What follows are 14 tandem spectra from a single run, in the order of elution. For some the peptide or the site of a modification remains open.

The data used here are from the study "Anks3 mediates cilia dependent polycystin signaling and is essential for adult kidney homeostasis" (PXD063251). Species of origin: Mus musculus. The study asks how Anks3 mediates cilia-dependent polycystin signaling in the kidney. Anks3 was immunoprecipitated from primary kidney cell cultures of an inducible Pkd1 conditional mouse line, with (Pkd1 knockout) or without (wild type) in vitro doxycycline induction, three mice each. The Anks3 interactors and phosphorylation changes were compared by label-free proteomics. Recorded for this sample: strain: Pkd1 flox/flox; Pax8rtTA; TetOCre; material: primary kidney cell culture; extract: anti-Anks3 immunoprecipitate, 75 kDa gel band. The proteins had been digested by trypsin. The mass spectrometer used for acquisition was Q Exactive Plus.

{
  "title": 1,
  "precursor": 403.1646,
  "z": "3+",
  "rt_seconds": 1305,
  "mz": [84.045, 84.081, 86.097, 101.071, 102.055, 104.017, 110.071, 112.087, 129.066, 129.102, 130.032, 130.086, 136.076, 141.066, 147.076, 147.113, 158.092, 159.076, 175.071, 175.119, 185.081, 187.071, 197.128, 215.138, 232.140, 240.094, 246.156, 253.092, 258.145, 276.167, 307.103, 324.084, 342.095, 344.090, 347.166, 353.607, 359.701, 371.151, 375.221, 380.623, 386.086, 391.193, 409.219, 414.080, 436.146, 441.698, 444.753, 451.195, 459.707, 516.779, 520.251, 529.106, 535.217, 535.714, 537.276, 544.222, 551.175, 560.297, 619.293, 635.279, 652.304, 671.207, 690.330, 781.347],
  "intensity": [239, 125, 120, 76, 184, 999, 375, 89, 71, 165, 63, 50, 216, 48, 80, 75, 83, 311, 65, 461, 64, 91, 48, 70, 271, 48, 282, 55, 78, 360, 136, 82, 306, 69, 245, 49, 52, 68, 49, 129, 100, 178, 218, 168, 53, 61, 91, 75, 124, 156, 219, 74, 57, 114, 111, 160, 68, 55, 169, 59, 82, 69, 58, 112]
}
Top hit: unknown

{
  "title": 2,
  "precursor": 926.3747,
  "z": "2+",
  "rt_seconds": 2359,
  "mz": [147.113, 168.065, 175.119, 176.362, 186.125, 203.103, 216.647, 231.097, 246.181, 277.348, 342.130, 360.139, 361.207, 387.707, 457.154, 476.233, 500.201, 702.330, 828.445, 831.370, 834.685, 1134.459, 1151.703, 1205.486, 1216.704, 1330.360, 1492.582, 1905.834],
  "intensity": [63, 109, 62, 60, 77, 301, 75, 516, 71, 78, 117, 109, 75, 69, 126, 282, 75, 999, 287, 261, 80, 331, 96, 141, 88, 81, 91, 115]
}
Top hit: TEESAEAC[+57.0215]E[+14.0157]EPEDDVK
Match probability: 85%
Theoretical neutral mass: 1850.7364 Da | Cleavages seen: 10 of 15 | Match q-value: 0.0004 | Protein's organism: Mus musculus
Assigned peaks: [(147.113, "y1"), (246.181, "y2"), (361.207, "y3"), (476.233, "y4"), (702.330, "y6"), (831.370, "y7"), (1134.459, "y9"), (1205.486, "y10"), (231.097, "b2"), (360.139, "b3"), (342.130, "b3-H2O"), (500.201, "b5-H2O"), (203.103, "a2"), (457.154, "internal PEDD")]

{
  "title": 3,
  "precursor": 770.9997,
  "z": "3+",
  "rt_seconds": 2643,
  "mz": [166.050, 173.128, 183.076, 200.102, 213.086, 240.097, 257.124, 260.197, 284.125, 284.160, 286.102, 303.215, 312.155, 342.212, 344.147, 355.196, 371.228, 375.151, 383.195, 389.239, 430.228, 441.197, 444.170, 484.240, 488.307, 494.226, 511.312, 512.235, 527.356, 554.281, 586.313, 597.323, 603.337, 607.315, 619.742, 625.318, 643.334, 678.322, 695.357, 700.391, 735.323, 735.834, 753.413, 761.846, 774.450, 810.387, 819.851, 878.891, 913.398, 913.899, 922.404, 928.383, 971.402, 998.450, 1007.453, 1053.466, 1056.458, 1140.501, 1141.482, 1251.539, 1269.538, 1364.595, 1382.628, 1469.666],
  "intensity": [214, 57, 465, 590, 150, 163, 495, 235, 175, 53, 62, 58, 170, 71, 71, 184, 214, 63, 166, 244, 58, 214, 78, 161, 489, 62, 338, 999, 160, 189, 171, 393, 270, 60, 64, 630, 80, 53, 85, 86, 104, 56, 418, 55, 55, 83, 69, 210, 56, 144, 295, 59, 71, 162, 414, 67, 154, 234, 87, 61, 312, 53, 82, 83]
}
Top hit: AQGLSSEASIESNEDS[+79.9663]DHARK
Match probability: 95%
Theoretical neutral mass: 2309.9761 Da | Cleavages seen: 7 of 20 | Protein's organism: Mus musculus
Assigned peaks: [(303.215, "y2"), (511.312, "y4"), (619.742, "y10++"), (819.851, "y14++"), (971.402, "y17++"), (1056.458, "y19++"), (200.102, "b2"), (257.124, "b3"), (695.357, "y6-H3PO4"), (810.387, "y7-H3PO4"), (1053.466, "y9-H3PO4"), (1140.501, "y10-H3PO4"), (1269.538, "y11-H3PO4"), (1382.628, "y12-H3PO4"), (1469.666, "y13-H3PO4"), (735.323, "y13-H3PO4++"), (878.891, "y16-H3PO4++"), (922.404, "y17-H3PO4++"), (1007.453, "y19-H3PO4++"), (183.076, "b2-NH3"), (240.097, "b3-NH3"), (375.151, "internal SSEA")]

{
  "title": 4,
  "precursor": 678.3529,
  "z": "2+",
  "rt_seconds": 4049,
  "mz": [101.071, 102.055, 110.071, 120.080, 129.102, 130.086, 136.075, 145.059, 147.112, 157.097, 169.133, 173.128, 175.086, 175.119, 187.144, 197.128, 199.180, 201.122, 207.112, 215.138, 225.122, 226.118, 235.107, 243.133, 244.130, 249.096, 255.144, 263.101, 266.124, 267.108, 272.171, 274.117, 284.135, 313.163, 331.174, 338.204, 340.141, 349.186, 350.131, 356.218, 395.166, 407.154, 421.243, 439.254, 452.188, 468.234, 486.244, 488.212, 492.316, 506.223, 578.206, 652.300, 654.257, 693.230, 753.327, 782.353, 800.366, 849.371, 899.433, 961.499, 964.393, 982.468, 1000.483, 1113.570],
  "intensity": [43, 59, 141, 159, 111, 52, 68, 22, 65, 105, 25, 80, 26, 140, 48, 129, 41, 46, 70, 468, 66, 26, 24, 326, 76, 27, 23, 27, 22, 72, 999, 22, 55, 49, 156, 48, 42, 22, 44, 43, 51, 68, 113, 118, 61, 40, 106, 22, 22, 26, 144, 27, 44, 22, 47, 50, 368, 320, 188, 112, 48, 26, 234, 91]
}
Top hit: ELLTVGQEHW[+15.9949]K
Match probability: 75%
Assigned peaks: [(147.112, "y1"), (349.186, "y2"), (486.244, "y3"), (800.366, "y6"), (899.433, "y7"), (1000.483, "y8"), (1113.570, "y9"), (243.133, "b2"), (356.218, "b3"), (129.102, "y1-H2O"), (130.086, "y1-NH3"), (331.174, "y2-H2O"), (468.234, "y3-H2O"), (782.353, "y6-H2O"), (982.468, "y8-H2O"), (225.122, "b2-H2O"), (338.204, "b3-H2O"), (439.254, "b4-H2O"), (102.055, "a1"), (215.138, "a2"), (395.166, "internal QEH"), (452.188, "internal GQEH"), (101.071, "immonium Q"), (110.071, "immonium H")]

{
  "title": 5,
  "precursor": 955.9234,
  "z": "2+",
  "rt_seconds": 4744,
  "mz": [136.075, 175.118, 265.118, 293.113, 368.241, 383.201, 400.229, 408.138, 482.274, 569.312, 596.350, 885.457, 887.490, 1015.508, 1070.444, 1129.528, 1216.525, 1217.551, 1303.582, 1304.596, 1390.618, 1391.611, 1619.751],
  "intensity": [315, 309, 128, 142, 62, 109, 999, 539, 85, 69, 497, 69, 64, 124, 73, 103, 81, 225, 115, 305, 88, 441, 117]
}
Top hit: YEDLSSSDESW[+15.9949]PVPQR
Match probability: 75%
Assigned peaks: [(175.118, "y1"), (400.229, "y3"), (596.350, "y5"), (885.457, "y7"), (1129.528, "y9"), (1303.582, "y11"), (1390.618, "y12"), (293.113, "b2"), (408.138, "b3"), (383.201, "y3-NH3"), (482.274, "y4-NH3"), (265.118, "a2"), (136.075, "immonium Y")]

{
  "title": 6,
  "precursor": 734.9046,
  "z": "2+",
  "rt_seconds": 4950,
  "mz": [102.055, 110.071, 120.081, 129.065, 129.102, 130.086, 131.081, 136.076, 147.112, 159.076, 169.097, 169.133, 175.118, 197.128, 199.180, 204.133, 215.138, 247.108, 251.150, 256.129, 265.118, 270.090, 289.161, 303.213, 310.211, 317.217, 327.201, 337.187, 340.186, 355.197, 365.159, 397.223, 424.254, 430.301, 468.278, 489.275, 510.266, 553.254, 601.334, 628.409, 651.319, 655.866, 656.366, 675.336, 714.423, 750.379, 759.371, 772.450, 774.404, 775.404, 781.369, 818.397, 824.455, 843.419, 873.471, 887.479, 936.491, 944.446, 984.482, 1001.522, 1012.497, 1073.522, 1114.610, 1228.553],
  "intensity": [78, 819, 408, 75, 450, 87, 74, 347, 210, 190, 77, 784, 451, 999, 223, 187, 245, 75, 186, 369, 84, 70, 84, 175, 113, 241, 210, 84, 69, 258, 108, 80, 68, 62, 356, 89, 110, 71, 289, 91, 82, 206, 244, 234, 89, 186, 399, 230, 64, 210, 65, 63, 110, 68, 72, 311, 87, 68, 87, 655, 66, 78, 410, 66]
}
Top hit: SAPVINN[+0.9840]GSPTILGK
Match probability: 99%
Theoretical neutral mass: 1467.7933 Da | Cleavages seen: 10 of 14 | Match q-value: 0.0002 | Protein's organism: Mus musculus
Assigned peaks: [(147.112, "y1"), (204.133, "y2"), (317.217, "y3"), (430.301, "y4"), (772.450, "y8"), (887.479, "y9"), (1001.522, "y10"), (1114.610, "y11"), (655.866, "y13++"), (159.076, "b2"), (256.129, "b3"), (355.197, "b4"), (468.278, "b5"), (129.102, "y1-H2O"), (130.086, "y1-NH3"), (337.187, "b4-H2O"), (131.081, "a2"), (327.201, "a4"), (310.211, "internal PVI"), (424.254, "internal PVIN"), (656.366, "y13++ isotope")]

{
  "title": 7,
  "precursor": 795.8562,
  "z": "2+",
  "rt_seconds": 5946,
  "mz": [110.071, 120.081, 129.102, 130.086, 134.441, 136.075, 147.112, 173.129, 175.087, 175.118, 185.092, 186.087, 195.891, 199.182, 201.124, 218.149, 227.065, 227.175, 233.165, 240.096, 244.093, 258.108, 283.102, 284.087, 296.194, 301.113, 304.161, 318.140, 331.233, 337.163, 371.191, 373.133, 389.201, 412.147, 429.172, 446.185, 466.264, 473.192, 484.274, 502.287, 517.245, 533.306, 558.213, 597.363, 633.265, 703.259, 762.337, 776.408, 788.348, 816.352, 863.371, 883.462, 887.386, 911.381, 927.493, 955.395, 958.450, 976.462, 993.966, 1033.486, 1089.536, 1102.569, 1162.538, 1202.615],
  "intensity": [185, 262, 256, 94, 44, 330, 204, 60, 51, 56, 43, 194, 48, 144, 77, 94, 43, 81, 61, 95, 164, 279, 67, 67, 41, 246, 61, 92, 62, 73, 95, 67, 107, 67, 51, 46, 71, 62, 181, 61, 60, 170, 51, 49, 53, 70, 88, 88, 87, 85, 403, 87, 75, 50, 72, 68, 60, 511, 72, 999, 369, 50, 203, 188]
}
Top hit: ANDQEPC[+57.0215]GWW[+15.9949]LAK
Match probability: 75%
Assigned peaks: [(147.112, "y1"), (218.149, "y2"), (331.233, "y3"), (533.306, "y4"), (776.408, "y6"), (1033.486, "y8"), (517.245, "y8++"), (1162.538, "y9"), (186.087, "b2"), (301.113, "b3"), (429.172, "b4"), (558.213, "b5"), (129.102, "y1-H2O"), (130.086, "y1-NH3"), (201.124, "y2-NH3"), (283.102, "b3-H2O"), (284.087, "b3-NH3"), (412.147, "b4-NH3"), (373.133, "internal DQE"), (703.259, "internal PC[+57.0215]GWW[+15.9949]"), (816.352, "internal PC[+57.0215]GWW[+15.9949]L")]

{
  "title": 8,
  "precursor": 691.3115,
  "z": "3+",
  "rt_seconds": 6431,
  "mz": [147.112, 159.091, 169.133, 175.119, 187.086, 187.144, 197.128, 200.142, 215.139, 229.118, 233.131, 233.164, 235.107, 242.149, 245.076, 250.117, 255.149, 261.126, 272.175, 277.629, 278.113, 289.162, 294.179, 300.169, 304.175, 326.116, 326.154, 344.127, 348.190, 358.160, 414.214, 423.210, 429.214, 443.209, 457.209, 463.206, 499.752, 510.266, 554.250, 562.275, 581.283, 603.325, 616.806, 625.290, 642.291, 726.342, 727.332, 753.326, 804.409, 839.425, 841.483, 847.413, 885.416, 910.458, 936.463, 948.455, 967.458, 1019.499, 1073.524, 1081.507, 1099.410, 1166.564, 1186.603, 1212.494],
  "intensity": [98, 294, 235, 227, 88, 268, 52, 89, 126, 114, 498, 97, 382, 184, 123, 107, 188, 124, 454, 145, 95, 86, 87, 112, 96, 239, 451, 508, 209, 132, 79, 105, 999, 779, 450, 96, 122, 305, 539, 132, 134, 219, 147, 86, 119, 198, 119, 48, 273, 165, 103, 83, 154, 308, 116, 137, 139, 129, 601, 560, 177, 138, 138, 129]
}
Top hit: M[+15.9949]ILDELQIC[+57.0215]C[+57.0215]HSTC[+57.0215]FK isolated at M+1
Match probability: 70%
Assigned peaks: [(147.112, "y1"), (294.179, "y2"), (642.291, "y5"), (1099.410, "y8"), (1212.494, "y9"), (261.126, "b2"), (197.128, "b2-CH4SO"), (233.131, "a2")]

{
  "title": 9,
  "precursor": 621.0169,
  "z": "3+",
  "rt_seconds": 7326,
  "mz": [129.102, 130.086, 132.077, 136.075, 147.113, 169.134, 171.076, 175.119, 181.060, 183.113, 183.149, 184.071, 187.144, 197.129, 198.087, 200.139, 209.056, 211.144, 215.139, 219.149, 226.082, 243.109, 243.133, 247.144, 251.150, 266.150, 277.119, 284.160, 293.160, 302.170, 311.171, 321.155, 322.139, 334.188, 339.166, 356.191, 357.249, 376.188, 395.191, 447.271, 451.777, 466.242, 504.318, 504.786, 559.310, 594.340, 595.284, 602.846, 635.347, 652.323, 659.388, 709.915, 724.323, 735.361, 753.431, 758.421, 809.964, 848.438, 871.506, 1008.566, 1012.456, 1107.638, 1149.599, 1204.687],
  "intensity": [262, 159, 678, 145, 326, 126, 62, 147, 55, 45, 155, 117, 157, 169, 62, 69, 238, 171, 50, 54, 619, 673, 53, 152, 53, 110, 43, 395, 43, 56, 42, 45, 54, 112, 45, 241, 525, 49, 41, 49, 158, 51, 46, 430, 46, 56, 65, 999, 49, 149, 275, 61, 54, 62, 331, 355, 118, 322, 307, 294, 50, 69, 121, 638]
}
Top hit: NQLSTLPVHLC[+71.0371]NLPLK
Match probability: 70%
Assigned peaks: [(147.113, "y1"), (357.249, "y3"), (758.421, "y6"), (871.506, "y7"), (1008.566, "y8"), (504.786, "y8++"), (1107.638, "y9"), (1204.687, "y10"), (602.846, "y10++"), (659.388, "y11++"), (709.915, "y12++"), (753.431, "y13++"), (809.964, "y14++"), (243.109, "b2"), (356.191, "b3"), (129.102, "y1-H2O"), (130.086, "y1-NH3"), (226.082, "b2-NH3"), (339.166, "b3-NH3"), (169.134, "internal PV-CO"), (183.149, "internal LP-CO"), (187.144, "internal TL-CO"), (197.129, "internal PV"), (211.144, "internal LP"), (215.139, "internal TL"), (251.150, "internal HL"), (284.160, "internal LST-H2O"), (302.170, "internal LST"), (334.188, "internal PVH"), (447.271, "internal LPVH"), (735.361, "internal PVHLC[+71.0371]N")]

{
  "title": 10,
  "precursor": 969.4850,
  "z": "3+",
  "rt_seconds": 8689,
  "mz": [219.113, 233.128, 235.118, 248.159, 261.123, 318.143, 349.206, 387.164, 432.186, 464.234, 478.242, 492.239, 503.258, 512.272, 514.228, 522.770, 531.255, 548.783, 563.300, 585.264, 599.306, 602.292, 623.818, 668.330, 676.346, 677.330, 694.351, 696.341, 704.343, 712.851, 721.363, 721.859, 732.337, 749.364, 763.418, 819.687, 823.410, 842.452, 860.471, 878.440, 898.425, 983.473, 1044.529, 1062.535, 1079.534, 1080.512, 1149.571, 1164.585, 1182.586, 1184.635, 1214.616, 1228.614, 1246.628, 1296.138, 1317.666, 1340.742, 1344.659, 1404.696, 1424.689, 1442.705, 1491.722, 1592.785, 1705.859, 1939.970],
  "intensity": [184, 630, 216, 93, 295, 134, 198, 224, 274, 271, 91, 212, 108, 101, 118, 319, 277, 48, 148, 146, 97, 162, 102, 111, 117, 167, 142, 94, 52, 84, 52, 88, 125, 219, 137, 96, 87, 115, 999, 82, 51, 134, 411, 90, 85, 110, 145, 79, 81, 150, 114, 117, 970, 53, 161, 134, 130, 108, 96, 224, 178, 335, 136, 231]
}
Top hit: AFPYGNVAFPHLTSSAPSW[+15.9949]PSLVDTTK
Match probability: 90%
Theoretical neutral mass: 2905.4287 Da | Cleavages seen: 19 of 26 | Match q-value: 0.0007 | Protein's organism: Mus musculus
Assigned peaks: [(248.159, "y2"), (349.206, "y3"), (464.234, "y4"), (563.300, "y5"), (763.418, "y7"), (860.471, "y8"), (1062.535, "y9"), (1149.571, "y10"), (1246.628, "y11"), (623.818, "y11++"), (1317.666, "y12"), (1404.696, "y13"), (1491.722, "y14"), (1592.785, "y15"), (1705.859, "y16"), (1939.970, "y18"), (1079.534, "y20++"), (1214.616, "y23++"), (1296.138, "y24++"), (1344.659, "y25++"), (219.113, "b2"), (749.364, "b7"), (842.452, "y8-H2O"), (1044.529, "y9-H2O"), (522.770, "y9-H2O++"), (1228.614, "y11-H2O"), (732.337, "b7-NH3"), (721.363, "a7"), (233.128, "internal PY-CO"), (235.118, "internal PH"), (261.123, "internal PY"), (318.143, "internal PYG"), (387.164, "internal PSW[+15.9949]"), (432.186, "internal PYGN"), (512.272, "internal PSLVD"), (531.255, "internal PYGNV"), (602.292, "internal PYGNVA")]

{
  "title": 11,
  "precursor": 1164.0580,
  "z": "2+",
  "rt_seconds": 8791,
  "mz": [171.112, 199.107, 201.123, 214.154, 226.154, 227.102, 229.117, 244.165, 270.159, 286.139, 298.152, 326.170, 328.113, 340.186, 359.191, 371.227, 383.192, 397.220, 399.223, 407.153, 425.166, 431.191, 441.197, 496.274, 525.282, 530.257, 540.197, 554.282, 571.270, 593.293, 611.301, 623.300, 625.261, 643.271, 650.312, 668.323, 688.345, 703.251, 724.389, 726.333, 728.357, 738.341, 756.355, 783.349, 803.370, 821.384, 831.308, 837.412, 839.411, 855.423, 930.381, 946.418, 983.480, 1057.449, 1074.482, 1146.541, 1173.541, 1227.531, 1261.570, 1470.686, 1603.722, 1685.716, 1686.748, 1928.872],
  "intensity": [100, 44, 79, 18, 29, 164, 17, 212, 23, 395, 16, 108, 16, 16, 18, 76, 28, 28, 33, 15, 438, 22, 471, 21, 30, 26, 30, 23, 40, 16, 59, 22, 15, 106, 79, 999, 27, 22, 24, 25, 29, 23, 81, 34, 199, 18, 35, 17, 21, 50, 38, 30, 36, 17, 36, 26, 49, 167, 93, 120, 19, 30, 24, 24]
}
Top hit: GLDIPEVDW[+15.9949]IVQYDPPDDPK
Match probability: 75%
Assigned peaks: [(244.165, "y2"), (359.191, "y3"), (571.270, "y5"), (668.323, "y6"), (783.349, "y7"), (946.418, "y8"), (1173.541, "y10"), (1603.722, "y13"), (1928.872, "y16"), (171.112, "b2"), (286.139, "b3"), (399.223, "b4"), (496.274, "b5"), (724.389, "b7"), (839.411, "b8"), (226.154, "y2-H2O"), (650.312, "y6-H2O"), (1057.449, "y9-NH3"), (1470.686, "y12-H2O"), (371.227, "a4"), (199.107, "internal PE-CO"), (201.123, "internal LD-CO"), (227.102, "internal PE"), (229.117, "internal LD"), (326.170, "internal DIP"), (328.113, "internal PDD"), (340.186, "internal IPE"), (407.153, "internal QYD"), (425.166, "internal DPPD"), (431.191, "internal DW[+15.9949]I"), (441.197, "internal PEVD"), (530.257, "internal VDW[+15.9949]I"), (643.271, "internal PEVDW[+15.9949]"), (756.355, "internal PEVDW[+15.9949]I")]

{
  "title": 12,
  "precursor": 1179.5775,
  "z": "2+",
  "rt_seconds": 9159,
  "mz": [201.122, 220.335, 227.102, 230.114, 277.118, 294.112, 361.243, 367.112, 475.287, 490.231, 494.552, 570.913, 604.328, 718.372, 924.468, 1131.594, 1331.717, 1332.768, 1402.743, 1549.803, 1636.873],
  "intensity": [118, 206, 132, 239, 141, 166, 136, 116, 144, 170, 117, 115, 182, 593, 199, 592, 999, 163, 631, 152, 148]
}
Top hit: TGAFEDTSFASLSNLVNENTLK
Match probability: 90%
Theoretical neutral mass: 2357.1387 Da | Cleavages seen: 10 of 21 | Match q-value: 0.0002 | Protein's organism: Mus musculus
Assigned peaks: [(361.243, "y3"), (475.287, "y4"), (604.328, "y5"), (718.372, "y6"), (1131.594, "y10"), (1331.717, "y12"), (1402.743, "y13"), (1549.803, "y14"), (1636.873, "y15"), (230.114, "b3"), (201.122, "internal SL"), (277.118, "internal FE")]

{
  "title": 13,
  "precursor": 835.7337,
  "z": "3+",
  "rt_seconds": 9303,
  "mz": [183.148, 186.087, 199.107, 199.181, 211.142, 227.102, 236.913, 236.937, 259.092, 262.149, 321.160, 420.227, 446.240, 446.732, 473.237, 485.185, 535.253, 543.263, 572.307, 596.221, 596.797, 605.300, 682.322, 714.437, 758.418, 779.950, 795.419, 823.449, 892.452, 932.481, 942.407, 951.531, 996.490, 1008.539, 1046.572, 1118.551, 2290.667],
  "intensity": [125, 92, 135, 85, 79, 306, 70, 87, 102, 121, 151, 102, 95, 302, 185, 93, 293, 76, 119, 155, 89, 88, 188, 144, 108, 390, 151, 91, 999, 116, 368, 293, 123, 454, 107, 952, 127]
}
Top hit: EPEEESLQLANFPEPLFDVC[+71.0371]K
Match probability: 75%
Assigned peaks: [(321.160, "y2"), (420.227, "y3"), (535.253, "y4"), (682.322, "y5"), (892.452, "y7"), (446.732, "y7++"), (1118.551, "y9"), (227.102, "b2"), (485.185, "b4"), (942.407, "b8"), (596.221, "b5-H2O"), (199.107, "a2"), (183.148, "internal PL-CO"), (186.087, "internal AN"), (211.142, "internal PL"), (259.092, "internal EE"), (446.240, "internal LANF"), (473.237, "internal PLFD"), (572.307, "internal PLFDV")]

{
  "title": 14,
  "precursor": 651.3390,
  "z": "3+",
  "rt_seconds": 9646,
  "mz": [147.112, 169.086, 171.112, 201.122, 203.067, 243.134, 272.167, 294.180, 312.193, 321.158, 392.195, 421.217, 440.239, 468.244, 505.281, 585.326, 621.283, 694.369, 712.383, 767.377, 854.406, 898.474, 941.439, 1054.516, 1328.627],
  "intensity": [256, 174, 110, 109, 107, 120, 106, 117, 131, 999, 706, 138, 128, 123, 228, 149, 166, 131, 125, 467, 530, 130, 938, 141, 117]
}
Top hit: VSSPTLLEALSSDFLAC[+71.0371]K
Match probability: 90%
Theoretical neutral mass: 1950.9972 Da | Cleavages seen: 9 of 17 | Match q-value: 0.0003 | Protein's organism: Mus musculus
Assigned peaks: [(147.112, "y1"), (321.158, "y2"), (392.195, "y3"), (505.281, "y4"), (767.377, "y6"), (854.406, "y7"), (941.439, "y8"), (1054.516, "y9"), (585.326, "b6"), (898.474, "b9"), (201.122, "internal LS"), (203.067, "internal SD"), (243.134, "internal LE"), (294.180, "internal PTL-H2O"), (312.193, "internal PTL")]